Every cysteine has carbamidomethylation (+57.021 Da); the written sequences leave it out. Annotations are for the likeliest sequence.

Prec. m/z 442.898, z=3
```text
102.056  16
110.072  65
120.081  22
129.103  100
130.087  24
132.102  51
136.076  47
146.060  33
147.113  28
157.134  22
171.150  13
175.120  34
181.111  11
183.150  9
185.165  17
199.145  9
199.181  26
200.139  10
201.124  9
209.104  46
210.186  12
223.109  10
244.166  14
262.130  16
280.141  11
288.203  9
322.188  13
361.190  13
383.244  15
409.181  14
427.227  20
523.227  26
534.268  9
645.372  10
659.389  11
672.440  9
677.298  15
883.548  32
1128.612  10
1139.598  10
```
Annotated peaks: 132.102 [y1 +L], 209.104 [b2 +HA], 280.141 [b3 +A], 409.181 [b4 +E], 523.227 [b5 +N], 677.298 [b7 +PG], 262.130 [b3-H2O], 181.111 [a2], 102.056 [Imm-E], 110.072 [Imm-H], 136.076 [Imm-Y]
Candidate: HAAENPGKYNIL - 0.99
PTMs: none; Calculated mass: 1325.6728 Da; Bonds covered: 6 of 11; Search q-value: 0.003; From protein: Heterogeneous nuclear ribonucleoprotein U (HNRNPU, Q00839); Location: 517-528; Protein's organism: Homo sapiens; Precursor neutral mass: 1325.672 Da

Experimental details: Organism of origin: Homo sapiens. Sample conditions: strain: HCT116 RAD21-mAID-mClover OsTIR1; material: chromatin-bound protein immunoprecipitate. Protein digestion was performed with trypsin. Data were collected on Q Exactive. Fragment peaks have been charge-reduced to 1+ wherever their charge could be determined.